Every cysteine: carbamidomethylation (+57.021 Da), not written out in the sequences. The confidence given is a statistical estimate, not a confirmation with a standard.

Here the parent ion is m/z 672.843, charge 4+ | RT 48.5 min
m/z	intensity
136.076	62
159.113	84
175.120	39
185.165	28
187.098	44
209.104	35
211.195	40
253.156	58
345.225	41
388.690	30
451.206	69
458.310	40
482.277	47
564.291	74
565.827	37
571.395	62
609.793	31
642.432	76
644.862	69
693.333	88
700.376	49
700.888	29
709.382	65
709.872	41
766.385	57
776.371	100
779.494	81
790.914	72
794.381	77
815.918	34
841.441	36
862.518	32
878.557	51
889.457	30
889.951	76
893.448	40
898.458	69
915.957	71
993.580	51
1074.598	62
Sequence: HAQNLETVNTYEGTHDVHALILGR
Confidence in the match: 0.99
Monoisotopic mass: 2687.3416 Da; Share of listed intensity explained: 72%; Protein's organism: Brucella abortus; Precursor neutral mass: 2687.343 Da; Order not shown by the fragments: H1-A2, Q3-N4, G13-T14, L22-G23
Interpreted peaks:
  175.12 y1
  345.23 y3
  458.31 y4
  571.40 y5
  642.43 y6
  779.49 y7
  878.56 y8
  993.58 y9
  565.83 y10++
  644.86 y12++
  709.38 y13++
  790.91 y14++
  841.44 y15++
  898.46 y16++
  209.10 b2
  451.21 b4
  564.29 b5
  693.33 b6
  794.38 b7
  893.45 b8
  700.38 y13-H2O++
  889.46 y16-H2O++
  889.95 y16-NH3++
  776.37 b7-H2O
  388.69 b7-H2O++
  766.39 a7
  136.08 imm Y

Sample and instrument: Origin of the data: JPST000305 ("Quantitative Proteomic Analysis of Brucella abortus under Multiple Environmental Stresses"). Sample origin: Brucella abortus. Sample conditions: strain: 104-M; material: cells. Proteins were subjected to digestion with trypsin. MS instrument: Q Exactive.